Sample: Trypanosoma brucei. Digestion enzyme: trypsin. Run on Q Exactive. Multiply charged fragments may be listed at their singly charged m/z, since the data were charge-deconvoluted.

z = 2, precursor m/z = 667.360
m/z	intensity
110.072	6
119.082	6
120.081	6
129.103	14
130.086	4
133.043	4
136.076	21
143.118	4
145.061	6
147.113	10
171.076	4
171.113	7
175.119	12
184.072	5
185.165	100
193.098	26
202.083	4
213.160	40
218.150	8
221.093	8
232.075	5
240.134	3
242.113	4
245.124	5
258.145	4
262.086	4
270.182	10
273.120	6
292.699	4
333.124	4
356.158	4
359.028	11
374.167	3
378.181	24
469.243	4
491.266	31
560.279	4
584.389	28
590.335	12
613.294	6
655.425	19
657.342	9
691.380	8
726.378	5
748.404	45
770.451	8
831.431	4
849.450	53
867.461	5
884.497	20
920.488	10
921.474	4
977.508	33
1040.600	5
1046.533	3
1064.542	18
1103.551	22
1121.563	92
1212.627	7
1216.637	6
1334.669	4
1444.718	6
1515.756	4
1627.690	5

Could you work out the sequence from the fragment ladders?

The uncharged mass of the precursor at m/z 667.360 (2+) is 1332.705 Da.

In the y series, reading runs from the C-terminus and begins at water plus a proton (19.018):
y1 147.113: +128.095 = K
y2 218.150: +71.037 = A
y3 378.181: +160.031 = C(+57.02)
y4 491.266: +113.085 = L/I
y5 590.335: +99.069 = V
y6 691.380: +101.045 = T
y7 748.404: +57.024 = G
y8 849.450: +101.046 = T
y9 920.488: +71.038 = A
y10 977.508: +57.020 = G
y11 1064.542: +87.034 = S
y12 1121.563: +57.021 = G
Subtract the last y ion from the whole peptide (MH+): 212.15 = a gap (could be L/I + V, in either order)

b series (read from the N-terminus; start 1.007, a proton):
b2 213.160: +212.153 = a gap (could be L/I + V, in either order)
b3 270.182: +57.022 = G

From these steps alone: [gap 212.153]GSGATGTVLC(cam)AK. Any L could be I.

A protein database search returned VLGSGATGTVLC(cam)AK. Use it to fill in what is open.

The gap of 212.153 is VL, calculated 212.152.
Whole peptide: calculated 1332.707 Da, measured 1332.705.

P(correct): 0.99
Ion assignments:
- 147.113: y1
- 218.150: y2
- 378.181: y3
- 491.266: y4
- 590.335: y5
- 691.380: y6
- 748.404: y7
- 849.450: y8
- 920.488: y9
- 977.508: y10
- 1064.542: y11
- 1121.563: y12
- 213.160: b2
- 270.182: b3
- 129.103: y1-H2O
- 130.086: y1-NH3
- 1046.533: y11-H2O
- 1103.551: y12-H2O
- 1216.637: y13-H2O
- 726.378: b9-H2O
- 185.165: a2
- 143.118: int LG-CO
- 145.061: int GS
- 171.113: int LG
- 184.072: int GSG-H2O
- 202.083: int GSG
- 232.075: int C(cam)A
- 240.134: int LGS-H2O
- 258.145: int LGS
- 273.120: int GSGA
- 133.043: Imm-C(cam)